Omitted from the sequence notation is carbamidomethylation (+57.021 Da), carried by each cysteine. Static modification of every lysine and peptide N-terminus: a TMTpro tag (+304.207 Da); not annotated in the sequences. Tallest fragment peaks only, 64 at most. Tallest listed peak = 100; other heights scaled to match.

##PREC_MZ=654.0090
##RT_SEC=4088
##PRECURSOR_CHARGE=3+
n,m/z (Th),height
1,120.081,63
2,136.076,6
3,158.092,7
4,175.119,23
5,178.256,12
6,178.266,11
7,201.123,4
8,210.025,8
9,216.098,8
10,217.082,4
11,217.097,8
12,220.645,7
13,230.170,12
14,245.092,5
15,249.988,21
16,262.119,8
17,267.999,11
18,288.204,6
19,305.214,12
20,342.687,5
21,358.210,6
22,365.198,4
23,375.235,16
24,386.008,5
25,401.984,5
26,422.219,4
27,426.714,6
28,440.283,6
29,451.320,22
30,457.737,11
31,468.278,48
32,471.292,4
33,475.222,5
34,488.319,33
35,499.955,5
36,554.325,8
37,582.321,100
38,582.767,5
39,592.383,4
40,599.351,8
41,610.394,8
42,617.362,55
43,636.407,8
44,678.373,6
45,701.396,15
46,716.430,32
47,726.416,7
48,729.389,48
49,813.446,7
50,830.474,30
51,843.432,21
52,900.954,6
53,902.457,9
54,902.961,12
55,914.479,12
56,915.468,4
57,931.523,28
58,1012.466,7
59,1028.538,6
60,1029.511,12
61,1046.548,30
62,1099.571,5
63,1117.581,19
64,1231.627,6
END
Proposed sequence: YNFNADTNVELSLR - very strong
Mods: only the fixed ones
Elemental formula: C80[13C]7H135N21[15N]2O28
Theoretical neutral mass: 1959.0022 Da
Precursor error: +1.5 ppm
Explained intensity: 72%
Backbone bonds with an ion: 13 of 13
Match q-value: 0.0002
Organism: Mus musculus
Precursor neutral mass: 1959.005 Da
Residues the ladder does not order: none
Fragment ions: 175.119 (y1) | 288.204 (y2) | 375.235 (y3) | 488.319 (y4) | 617.362 (y5) | 716.430 (y6) | 830.474 (y7) | 931.523 (y8) | 1046.548 (y9) | 1117.581 (y10) | 1231.627 (y11) | 468.278 (b1) | 582.321 (b2) | 729.389 (b3) | 843.432 (b4) | 158.092 (y1-NH3) | 358.210 (y3-NH3) | 471.292 (y4-NH3) | 599.351 (y5-H2O) | 813.446 (y7-NH3) | 1028.538 (y9-H2O) | 1099.571 (y10-H2O) | 1012.466 (b6-NH3) | 440.283 (a1) | 554.325 (a2) | 701.396 (a3) | 201.123 (internal LS) | 216.098 (internal TN) | 217.082 (internal DT) | 262.119 (internal NF) | 120.081 (imm. F) | 136.076 (imm. Y) | 305.214 (intact tag)

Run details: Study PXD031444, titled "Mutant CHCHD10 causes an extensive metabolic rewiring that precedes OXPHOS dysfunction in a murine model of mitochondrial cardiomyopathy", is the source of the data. Sampled organism(s): Mus musculus. The proteins had been digested by trypsin. Note that the data were acquired on Orbitrap Fusion Lumos with HCD fragmentation.